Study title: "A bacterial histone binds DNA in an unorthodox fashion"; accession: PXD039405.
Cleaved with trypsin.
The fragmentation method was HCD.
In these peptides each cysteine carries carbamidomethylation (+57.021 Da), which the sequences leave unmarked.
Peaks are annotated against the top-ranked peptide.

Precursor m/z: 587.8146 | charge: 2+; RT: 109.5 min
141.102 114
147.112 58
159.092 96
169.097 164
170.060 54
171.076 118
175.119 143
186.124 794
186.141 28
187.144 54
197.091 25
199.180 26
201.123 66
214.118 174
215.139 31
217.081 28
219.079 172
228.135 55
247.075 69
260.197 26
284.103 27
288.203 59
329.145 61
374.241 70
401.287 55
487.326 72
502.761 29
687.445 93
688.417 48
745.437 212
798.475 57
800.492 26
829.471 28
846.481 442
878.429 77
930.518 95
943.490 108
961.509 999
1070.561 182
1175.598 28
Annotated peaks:
  175.119 y1 +R
  288.203 y2 +L
  401.287 y3 +L
  688.417 y5 +TW
  745.437 y6 +G
  846.481 y7 +T
  961.509 y8 +D
  214.118 b2 +NV
  329.145 b3 +D
  197.091 b2-NH3
  186.124 a2
  217.081 int. DT
  159.092 immonium W
Best candidate: NVDTGTWLLR
Posterior probability: 99%
Next best: none found
Elemental formula: C52H83N15O16; Calculated mass: 1173.6142 Da; Intensity explained: 62%; Bonds covered: 7 of 9; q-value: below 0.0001; Protein: Outer membrane receptor protein (B9G79_01660, A0A1Z3N4F9); Residues: 502-511; Observed mass: 1173.615 Da; Order not fixed by the main ion series: N1-V2, T6-W7